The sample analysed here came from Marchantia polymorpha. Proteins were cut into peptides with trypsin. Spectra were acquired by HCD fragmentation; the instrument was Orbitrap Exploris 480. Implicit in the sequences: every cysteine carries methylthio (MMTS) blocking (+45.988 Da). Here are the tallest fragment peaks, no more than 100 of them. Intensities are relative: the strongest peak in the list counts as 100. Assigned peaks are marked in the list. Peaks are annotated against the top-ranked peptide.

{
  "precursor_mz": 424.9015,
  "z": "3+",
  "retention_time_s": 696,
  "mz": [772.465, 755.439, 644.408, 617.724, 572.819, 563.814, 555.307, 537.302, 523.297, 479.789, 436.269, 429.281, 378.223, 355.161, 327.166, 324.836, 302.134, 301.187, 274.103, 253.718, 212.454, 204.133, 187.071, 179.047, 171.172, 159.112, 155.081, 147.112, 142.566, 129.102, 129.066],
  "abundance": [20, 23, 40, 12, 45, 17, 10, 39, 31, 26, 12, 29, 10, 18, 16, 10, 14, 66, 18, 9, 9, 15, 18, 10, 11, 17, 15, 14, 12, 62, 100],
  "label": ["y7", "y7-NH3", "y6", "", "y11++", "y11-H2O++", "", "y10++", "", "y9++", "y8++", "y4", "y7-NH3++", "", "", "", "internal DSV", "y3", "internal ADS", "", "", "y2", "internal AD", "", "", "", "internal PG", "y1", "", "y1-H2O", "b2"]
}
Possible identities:
* GAADSVQSKKPGK: secure, 99%
Modified residues: none
Share of listed intensity explained: 78%
Bonds covered: 10 of 12
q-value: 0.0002
Residues whose order the peaks leave open: G1-A2, S8-K9